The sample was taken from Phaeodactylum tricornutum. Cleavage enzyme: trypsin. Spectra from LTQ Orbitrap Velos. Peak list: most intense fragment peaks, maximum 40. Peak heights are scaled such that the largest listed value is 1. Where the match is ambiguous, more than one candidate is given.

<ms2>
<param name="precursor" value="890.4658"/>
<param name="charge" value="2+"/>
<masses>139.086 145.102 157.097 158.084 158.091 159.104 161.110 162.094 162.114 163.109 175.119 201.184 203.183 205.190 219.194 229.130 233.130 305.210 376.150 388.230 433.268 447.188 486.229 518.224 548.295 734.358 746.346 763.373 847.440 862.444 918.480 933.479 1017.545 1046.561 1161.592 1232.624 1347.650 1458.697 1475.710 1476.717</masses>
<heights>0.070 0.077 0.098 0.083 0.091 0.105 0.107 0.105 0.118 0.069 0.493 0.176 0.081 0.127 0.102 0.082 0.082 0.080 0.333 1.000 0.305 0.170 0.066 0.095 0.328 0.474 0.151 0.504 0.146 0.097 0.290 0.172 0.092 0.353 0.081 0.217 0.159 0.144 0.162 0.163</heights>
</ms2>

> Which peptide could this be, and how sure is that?
(itraq8)-QDADIAVPYDAAAR (99%)

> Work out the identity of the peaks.
y_1 at 175.12, y_4 at 388.23, y_7 at 763.37, y_8 at 862.44, y_9 at 933.48, y_10 at 1046.56, y_11 at 1161.59, y_12 at 1232.62, y_13 at 1347.65, b_1 at 433.27, b_2 at 548.30, b_4 at 734.36, b_5 at 847.44, b_6 at 918.48, b_7 at 1017.55, y_1-NH3 at 158.09, y_2-NH3 at 229.13, y_5-NH3 at 486.23, y_7-NH3 at 746.35, int(PYD) at 376.15, int(PYDA) at 447.19, int(PYDAA) at 518.22, tag ion at 305.21

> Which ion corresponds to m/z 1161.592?
Identity of m/z 1161.592: y_11 - the last 11 residues (DIAVPYDAAAR), charge 1+.